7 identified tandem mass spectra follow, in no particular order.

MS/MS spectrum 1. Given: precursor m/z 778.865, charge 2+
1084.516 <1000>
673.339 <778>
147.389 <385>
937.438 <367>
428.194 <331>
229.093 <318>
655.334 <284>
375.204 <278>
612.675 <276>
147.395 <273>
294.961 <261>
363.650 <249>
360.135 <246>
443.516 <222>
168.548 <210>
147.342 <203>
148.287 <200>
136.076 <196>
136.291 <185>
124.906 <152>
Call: GGNMLFTYPNSPMK, highly likely, 90%
Modified residues: none
Bonds covered: 6 of 13
Peak annotations: y3 375.204 | y6 673.339 | y8 937.438 | y9 1084.516 | b3 229.093 | b4 360.135 | y6-H2O 655.334 | immonium Y 136.076

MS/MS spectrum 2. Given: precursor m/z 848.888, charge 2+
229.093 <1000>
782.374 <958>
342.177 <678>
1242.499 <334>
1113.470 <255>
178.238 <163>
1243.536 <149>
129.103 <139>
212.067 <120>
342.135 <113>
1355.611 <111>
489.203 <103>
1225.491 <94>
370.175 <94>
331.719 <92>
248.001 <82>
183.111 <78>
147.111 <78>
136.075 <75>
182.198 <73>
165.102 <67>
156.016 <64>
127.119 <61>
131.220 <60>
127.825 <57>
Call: NNLIESEDPEDFFK, highly likely, 90%
Modified residues: none
Bonds covered: 6 of 13
Peak annotations: y1 147.111 | y6 782.374 | y9 1113.470 | y10 1242.499 | y11 1355.611 | b2 229.093 | b3 342.177 | y1-H2O 129.103 | y10-NH3 1225.491 | b2-NH3 212.067

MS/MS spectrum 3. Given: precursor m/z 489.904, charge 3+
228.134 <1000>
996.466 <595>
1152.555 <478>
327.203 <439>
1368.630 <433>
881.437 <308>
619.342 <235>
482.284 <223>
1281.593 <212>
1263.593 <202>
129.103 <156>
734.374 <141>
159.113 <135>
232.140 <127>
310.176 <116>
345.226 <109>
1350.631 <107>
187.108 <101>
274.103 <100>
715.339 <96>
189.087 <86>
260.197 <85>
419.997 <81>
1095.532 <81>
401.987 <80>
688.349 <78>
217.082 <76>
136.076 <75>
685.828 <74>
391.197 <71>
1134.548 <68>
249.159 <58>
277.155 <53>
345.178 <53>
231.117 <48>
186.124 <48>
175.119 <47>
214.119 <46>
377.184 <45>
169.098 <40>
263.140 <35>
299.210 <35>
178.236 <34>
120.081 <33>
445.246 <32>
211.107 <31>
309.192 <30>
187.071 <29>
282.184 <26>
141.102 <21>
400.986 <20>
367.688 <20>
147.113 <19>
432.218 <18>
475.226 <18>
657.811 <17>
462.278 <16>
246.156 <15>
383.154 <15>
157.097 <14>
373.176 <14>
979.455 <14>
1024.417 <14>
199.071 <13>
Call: VSEGVDFDHHLGR, almost certain, 99%
Modified residues: none
Bonds covered: 12 of 12
Peak annotations: y1 175.119 | y2 232.140 | y3 345.226 | y4 482.284 | y5 619.342 | y5++ 310.176 | y6 734.374 | y6++ 367.688 | y7 881.437 | y8 996.466 | y9 1095.532 | y10 1152.555 | y11 1281.593 | y12 1368.630 | b2 187.108 | b4 373.176 | y7-H2O++ 432.218 | y10-H2O 1134.548 | y11-H2O 1263.593 | y12-H2O 1350.631 | b2-H2O 169.098 | a2 159.113 | a4 345.178 | int(GV-CO) 129.103 | int(GV) 157.097 | int(EG) 187.071 | int(SE-CO) 189.087 | int(SE-H2O) 199.071 | int(SE) 217.082 | int(SEG) 274.103 | immonium F 120.081

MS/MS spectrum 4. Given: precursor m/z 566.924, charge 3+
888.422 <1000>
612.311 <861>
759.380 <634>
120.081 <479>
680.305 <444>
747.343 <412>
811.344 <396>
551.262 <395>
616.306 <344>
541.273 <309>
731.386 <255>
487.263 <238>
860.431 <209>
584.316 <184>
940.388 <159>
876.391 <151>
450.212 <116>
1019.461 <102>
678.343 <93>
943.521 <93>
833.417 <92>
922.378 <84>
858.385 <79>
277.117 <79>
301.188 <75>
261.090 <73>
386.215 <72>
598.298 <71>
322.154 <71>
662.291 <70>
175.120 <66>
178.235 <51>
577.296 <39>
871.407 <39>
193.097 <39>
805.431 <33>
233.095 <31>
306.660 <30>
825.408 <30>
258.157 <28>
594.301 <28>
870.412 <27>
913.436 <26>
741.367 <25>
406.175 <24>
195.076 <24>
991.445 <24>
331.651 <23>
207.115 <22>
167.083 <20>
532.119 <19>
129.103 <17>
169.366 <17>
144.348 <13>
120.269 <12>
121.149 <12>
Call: RPASEAFEMETQM(+15.99)R, almost certain, 99%
Modified residues: oxidation on M13
Bonds covered: 9 of 13
Peak annotations: y1 175.120 | y2 322.154 | y3 450.212 | y4 551.262 | y5 680.305 | y6 811.344 | y6++ 406.175 | y7 940.388 | b5 541.273 | b6 612.311 | b6++ 306.660 | b7 759.380 | b8 888.422 | b9 1019.461 | y2-CH4SO 258.157 | y3-CH4SO 386.215 | y4-CH4SO 487.263 | y5-CH4SO 616.306 | y5-H2O 662.291 | y5-H2O++ 331.651 | y6-CH4SO 747.343 | y7-CH4SO 876.391 | y7-H2O 922.378 | b6-H2O 594.301 | b7-H2O 741.367 | b8-H2O 870.412 | a6 584.316 | a7 731.386 | a8 860.431 | int(EM-CO) 233.095 | int(EM) 261.090 | int(FE) 277.117 | immonium F 120.081

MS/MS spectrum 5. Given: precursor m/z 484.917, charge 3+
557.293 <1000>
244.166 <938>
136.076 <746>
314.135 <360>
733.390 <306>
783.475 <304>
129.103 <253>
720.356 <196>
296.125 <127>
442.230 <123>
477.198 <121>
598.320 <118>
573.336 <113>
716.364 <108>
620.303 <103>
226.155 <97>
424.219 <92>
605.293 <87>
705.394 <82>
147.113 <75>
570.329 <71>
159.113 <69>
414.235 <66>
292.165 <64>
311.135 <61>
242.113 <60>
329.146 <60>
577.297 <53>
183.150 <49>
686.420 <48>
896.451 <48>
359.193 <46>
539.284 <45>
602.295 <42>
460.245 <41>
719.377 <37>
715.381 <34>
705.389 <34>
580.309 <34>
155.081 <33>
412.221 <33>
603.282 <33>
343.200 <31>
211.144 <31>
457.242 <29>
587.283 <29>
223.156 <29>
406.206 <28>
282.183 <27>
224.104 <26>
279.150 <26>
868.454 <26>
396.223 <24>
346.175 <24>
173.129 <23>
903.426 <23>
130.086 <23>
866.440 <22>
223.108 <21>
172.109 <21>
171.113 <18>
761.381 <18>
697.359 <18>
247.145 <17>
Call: YKPGSSLYPTDPK, almost certain, 99%
Modified residues: none
Bonds covered: 8 of 12
Peak annotations: y1 147.113 | y2 244.166 | y3 359.193 | y4 460.245 | y5 557.293 | y5++ 279.150 | y6 720.356 | b2 292.165 | b6 620.303 | b7 733.390 | b8 896.451 | b11++ 605.293 | y1-H2O 129.103 | y1-NH3 130.086 | y2-H2O 226.155 | y4-H2O 442.230 | y5-H2O 539.284 | b6-H2O 602.295 | b6-NH3 603.282 | b7-H2O 715.381 | b7-NH3 716.364 | a7 705.394 | a8 868.454 | int(PG) 155.081 | int(PGS-H2O) 224.104 | int(PGS) 242.113 | int(PTD-H2O) 296.125 | int(PTD) 314.135 | int(PGSS) 329.146 | int(YPTD) 477.198 | immonium Y 136.076

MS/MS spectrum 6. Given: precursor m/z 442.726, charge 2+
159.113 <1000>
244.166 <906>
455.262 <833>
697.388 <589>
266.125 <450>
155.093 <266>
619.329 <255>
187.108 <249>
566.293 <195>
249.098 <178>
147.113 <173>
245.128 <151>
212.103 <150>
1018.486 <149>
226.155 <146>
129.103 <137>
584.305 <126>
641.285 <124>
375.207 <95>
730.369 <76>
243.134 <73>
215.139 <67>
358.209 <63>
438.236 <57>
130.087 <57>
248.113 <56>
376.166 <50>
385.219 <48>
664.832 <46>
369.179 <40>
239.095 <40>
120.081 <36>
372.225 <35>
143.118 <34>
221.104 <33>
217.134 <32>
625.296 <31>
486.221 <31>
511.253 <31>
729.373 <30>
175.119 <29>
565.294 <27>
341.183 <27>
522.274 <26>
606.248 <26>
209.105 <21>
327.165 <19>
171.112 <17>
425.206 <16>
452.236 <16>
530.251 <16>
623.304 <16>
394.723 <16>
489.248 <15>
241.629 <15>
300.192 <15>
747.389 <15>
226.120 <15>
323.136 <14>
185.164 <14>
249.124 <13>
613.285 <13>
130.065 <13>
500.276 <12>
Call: HQPFMPK, almost certain, 99%
Modified residues: none
Bonds covered: 6 of 6
Peak annotations: y1 147.113 | y2 244.166 | y3 375.207 | y4 522.274 | y5 619.329 | y6 747.389 | b2 266.125 | b5 641.285 | y1-H2O 129.103 | y1-NH3 130.087 | y2-H2O 226.155 | y6-NH3 730.369 | b2-H2O 248.113 | b2-NH3 249.098 | immonium F 120.081

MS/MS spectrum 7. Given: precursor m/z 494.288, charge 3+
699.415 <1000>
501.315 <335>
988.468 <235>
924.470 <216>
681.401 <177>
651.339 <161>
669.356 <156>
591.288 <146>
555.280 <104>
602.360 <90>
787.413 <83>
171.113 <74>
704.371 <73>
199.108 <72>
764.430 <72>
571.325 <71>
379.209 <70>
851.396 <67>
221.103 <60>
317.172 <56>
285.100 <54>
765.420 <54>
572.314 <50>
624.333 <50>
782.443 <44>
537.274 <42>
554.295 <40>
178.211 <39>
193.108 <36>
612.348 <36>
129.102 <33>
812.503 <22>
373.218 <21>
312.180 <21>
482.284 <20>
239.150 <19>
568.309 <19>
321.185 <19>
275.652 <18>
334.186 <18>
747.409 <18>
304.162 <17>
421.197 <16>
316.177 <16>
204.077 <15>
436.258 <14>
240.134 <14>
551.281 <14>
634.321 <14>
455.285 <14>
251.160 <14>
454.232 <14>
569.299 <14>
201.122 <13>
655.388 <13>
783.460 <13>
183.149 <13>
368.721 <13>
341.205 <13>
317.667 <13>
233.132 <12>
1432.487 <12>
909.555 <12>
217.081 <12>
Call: QKVDTPLPTPTRK, highly likely, 90%
Modified residues: none
Bonds covered: 5 of 12
Peak annotations: y4 501.315 | y4++ 251.160 | y5 602.360 | y6 699.415 | y7 812.503 | y8 909.555 | y8++ 455.285 | b5 572.314 | b6 669.356 | b7 782.443 | y1-H2O 129.102 | y6-H2O 681.401 | y6-H2O++ 341.205 | b2-H2O 239.150 | b2-NH3 240.134 | b4-NH3 454.232 | b5-H2O 554.295 | b5-NH3 555.280 | b6-H2O 651.339 | b7-H2O 764.430 | b7-NH3 765.420 | int(TP-CO) 171.113 | int(TP) 199.108 | int(DT) 217.081

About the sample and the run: Species listed for the study: Spodoptera frugiperda and Trichoplusia ni. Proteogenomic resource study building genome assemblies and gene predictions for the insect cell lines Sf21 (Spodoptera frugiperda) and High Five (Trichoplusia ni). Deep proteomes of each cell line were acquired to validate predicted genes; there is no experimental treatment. Digest: trypsin. Multiply charged fragments may be listed at their singly charged m/z, since the data were charge-deconvoluted.